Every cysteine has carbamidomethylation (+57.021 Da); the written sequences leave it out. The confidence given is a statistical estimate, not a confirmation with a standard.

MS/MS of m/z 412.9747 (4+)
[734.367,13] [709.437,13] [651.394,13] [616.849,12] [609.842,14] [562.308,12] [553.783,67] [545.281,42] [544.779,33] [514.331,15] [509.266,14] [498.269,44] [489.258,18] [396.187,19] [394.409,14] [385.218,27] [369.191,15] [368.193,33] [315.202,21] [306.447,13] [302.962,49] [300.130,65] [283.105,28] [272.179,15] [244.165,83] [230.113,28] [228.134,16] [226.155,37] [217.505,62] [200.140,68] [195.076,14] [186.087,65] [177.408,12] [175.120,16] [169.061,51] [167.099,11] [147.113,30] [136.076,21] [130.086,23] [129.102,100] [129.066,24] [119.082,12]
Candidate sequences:
- GQNLLQTQDHAKAPK - 99%
Modified residues: none
Elemental formula: C70H117N23O23
Precursor mass error: +0.3 ppm
Explained intensity: 63%
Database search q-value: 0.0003
Measured neutral mass: 1647.870 Da
Order not shown by the fragments: G1-Q2, L4-Q6, T7-D9, A11-K12
Fragment annotation: y1 at 147.113, y2 at 244.165, y3 at 315.202, y5 at 514.331, y6 at 651.394, y9 2+ at 498.269, b2 at 186.087, b3 at 300.130, y1-H2O at 129.102, y1-NH3 at 130.086, y2-H2O at 226.155, y9-H2O 2+ at 489.258, y10-NH3 2+ at 553.783, b2-NH3 at 169.061, b3-NH3 at 283.105, b4-NH3 at 396.187, b5-NH3 at 509.266, int(AK) at 200.140, int(NL) at 228.134, int(QT) at 230.113

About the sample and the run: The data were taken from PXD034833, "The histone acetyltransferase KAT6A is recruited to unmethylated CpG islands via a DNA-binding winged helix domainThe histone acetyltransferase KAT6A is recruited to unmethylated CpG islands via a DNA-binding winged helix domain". The sample was obtained from Homo sapiens. Recorded for this sample: strain: HEK293; material: cells; extract: FLAG immunoprecipitation. Digestion: trypsin. Fragmentation by HCD; spectra measured on Q Exactive HF.